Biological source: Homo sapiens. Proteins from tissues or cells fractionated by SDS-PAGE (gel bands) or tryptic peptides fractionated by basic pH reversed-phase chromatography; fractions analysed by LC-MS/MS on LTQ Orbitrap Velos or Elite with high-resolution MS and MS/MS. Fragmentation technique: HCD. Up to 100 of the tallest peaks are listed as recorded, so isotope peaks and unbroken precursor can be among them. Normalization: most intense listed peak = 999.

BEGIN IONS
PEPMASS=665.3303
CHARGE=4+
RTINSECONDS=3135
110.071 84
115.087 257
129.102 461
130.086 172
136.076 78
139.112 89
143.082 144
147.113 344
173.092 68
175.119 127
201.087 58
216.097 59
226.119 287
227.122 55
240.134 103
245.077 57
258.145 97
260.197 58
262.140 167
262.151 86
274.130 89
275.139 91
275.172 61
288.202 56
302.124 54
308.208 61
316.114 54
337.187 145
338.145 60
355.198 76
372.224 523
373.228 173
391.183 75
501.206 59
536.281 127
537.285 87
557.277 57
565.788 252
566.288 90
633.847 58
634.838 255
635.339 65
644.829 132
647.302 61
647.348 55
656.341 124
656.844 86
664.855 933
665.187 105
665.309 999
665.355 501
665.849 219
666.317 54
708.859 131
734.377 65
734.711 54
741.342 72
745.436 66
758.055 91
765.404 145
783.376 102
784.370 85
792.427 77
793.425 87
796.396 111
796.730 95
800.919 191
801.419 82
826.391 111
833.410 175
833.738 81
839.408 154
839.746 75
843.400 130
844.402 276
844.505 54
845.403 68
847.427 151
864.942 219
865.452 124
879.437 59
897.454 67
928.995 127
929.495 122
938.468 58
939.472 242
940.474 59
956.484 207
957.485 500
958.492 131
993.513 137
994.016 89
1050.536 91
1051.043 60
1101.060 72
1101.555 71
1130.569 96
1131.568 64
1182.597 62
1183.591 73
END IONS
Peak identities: 115.087 is a2; 143.082 is b2; 175.119 is y1; 288.202 is y2; 316.114 is int AED; 372.224 is y3-NH3; 373.228 is y3-NH3 isotope; 644.829 is y11^2; 708.859 is y12^2; 734.377 is y19^3; 734.711 is y19^3 isotope; 758.055 is y20^3; 765.404 is y13^2; 796.396 is y21^3; 796.730 is y21^3 isotope; 800.919 is y14^2; 801.419 is y14^2 isotope; 839.408 is y22^3; 839.746 is y22^3 isotope; 864.942 is y15^2; 928.995 is y16^2; 929.495 is y16^2 isotope; 993.513 is y17^2; 994.016 is y17^2 isotope; 1050.536 is y18^2; 1051.043 is y18^2 isotope; 1101.060 is y19^2; 1101.555 is y19^2 isotope
ID: AAEDATNEKQALQGEREGLEETLR - 99%
Modifications: none; Formula: C108H180N34O44; Cleavages seen: 14 of 23; Protein: Neurofilament light polypeptide (NEFL, P07196); Protein's organism: Homo sapiens; Residues the ladder does not order: G14-T22